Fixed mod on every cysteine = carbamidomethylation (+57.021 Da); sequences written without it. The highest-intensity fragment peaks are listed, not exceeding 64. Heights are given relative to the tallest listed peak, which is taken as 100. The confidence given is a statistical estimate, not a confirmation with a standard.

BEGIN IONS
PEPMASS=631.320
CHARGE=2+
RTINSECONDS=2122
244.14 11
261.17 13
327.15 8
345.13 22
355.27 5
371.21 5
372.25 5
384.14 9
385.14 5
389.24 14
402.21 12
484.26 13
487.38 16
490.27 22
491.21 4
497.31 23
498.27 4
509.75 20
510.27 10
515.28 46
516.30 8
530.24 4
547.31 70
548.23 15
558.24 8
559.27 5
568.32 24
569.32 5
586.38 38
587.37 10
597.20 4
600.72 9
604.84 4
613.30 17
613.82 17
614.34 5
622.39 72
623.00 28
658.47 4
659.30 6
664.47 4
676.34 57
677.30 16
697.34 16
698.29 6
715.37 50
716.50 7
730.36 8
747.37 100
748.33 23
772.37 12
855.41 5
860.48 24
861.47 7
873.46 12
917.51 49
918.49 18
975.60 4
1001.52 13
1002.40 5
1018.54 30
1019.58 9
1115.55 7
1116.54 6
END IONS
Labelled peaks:
y2 +NK: 261.17
y3 +Q: 389.24
y4 +T: 490.27
y5 +G: 547.31
y6 +E: 676.34
y7 +A: 747.37
y8 +L: 860.48
y9 +G: 917.51
y10 +T: 1018.54
y10^2: 509.75
b3 +SGV: 244.14
b4 +T: 345.13
b5 +G: 402.21
b6 +L: 515.28
b7 +A: 586.38
b8 +E: 715.37
b9 +G: 772.37
b10 +T: 873.46
b11 +Q: 1001.52
b12 +N: 1115.55
y3-H2O: 371.21
y3-NH3: 372.25
y5-NH3: 530.24
y6-H2O: 658.47
y6-NH3: 659.30
y7-NH3: 730.36
b4-H2O: 327.15
b5-H2O: 384.14
b6-H2O: 497.31
b7-H2O: 568.32
b8-H2O: 697.34
b10-H2O: 855.41
precursor-H2O^2: 622.39
y4 isotope: 491.21
b6-H2O isotope: 498.27
b6 isotope: 516.30
y5 isotope: 548.23
b7 isotope: 587.37
y6 isotope: 677.30
b8-H2O isotope: 698.29
b8 isotope: 716.50
y7 isotope: 748.33
y8 isotope: 861.47
y9 isotope: 918.49
b11 isotope: 1002.40
y10 isotope: 1019.58
b12 isotope: 1116.54
Leading candidate: SGVTGLAEGTQNK
Assignment confidence: 99%
Modifications: none
Intensity explained: 86%
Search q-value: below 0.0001
Protein: 3-beta hydroxysteroid dehydrogenase/isomerase domain-containing protein (AB1Y20_007905, A0AB34IUT4)
Residues: 377-389
Stretches of unproven order: S1-V3

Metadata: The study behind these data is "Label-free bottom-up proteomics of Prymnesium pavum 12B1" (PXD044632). Sampled organism(s): Prymnesium parvum. Protease used: trypsin. Precursors were fragmented using CID; instrument: Orbitrap Fusion. Fragment m/z values are accurate only to about 0.5.